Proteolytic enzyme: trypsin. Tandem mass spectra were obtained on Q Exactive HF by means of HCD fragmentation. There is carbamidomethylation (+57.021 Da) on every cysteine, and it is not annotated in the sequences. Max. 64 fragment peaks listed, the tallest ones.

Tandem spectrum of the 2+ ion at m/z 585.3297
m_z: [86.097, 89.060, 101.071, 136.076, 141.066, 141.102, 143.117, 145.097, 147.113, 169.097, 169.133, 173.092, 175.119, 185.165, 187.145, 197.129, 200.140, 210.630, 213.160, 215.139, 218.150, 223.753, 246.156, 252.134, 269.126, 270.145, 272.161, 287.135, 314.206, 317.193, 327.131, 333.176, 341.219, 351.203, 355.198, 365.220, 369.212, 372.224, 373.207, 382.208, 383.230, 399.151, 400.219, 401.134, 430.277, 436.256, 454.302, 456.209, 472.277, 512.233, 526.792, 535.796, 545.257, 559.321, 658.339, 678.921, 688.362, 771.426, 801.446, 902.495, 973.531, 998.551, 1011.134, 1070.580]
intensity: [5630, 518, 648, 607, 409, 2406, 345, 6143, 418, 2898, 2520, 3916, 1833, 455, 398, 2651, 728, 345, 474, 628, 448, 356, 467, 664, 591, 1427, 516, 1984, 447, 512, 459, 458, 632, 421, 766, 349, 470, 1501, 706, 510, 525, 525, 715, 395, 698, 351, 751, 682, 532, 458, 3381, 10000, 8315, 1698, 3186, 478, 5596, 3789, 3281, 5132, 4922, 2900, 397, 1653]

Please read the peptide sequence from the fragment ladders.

Charge 2+ and m/z 585.3297 put the neutral mass of the precursor at 1168.645 Da.

y series | from C-terminus | start H2O + H+ (19.018):
y1 175.119: +156.101 = R
y2 246.156: +71.037 = A
y3 317.193: +71.037 = A
y4 430.277: +113.084 = L/I
y5 559.321: +129.044 = E
y6 688.362: +129.041 = E
y7 801.446: +113.084 = L/I
y8 902.495: +101.049 = T
y9 973.531: +71.036 = A
y10 1070.580: +97.049 = P
Gap between the last y ion and the whole peptide (MH+): 99.07 = V

The b ions, taken from the N-terminus, build up from a proton (1.007):
b2 197.129: +196.122 = a gap, perhaps P + V
b4 369.212: +172.083 = a gap, perhaps A + T

Spectrum assigned to VPATIEEIAAR (calc. 1168.645 Da). Note that the steps do not separate L from I.

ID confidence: near certain, 99%
Peak labels: 86.097 (imm(L/I)), 141.102 (internal PA-CO), 145.097 (internal AT-CO), 169.097 (internal PA), 169.133 (a2+), 173.092 (internal AT), 175.119 (y1+), 187.145 (internal TI-CO), 197.129 (b2+), 215.139 (internal TI), 246.156 (y2+), 252.134 (internal PAT-H2O), 270.145 (internal PAT), 317.193 (y3+), 341.219 (a4+), 351.203 (b4-H2O+), 369.212 (b4+), 383.230 (internal PATI), 430.277 (y4+), 526.792 (y10-H2O++), 535.796 (y10++), 559.321 (y5+), 688.362 (y6+), 801.446 (y7+), 902.495 (y8+), 973.531 (y9+), 1070.580 (y10+)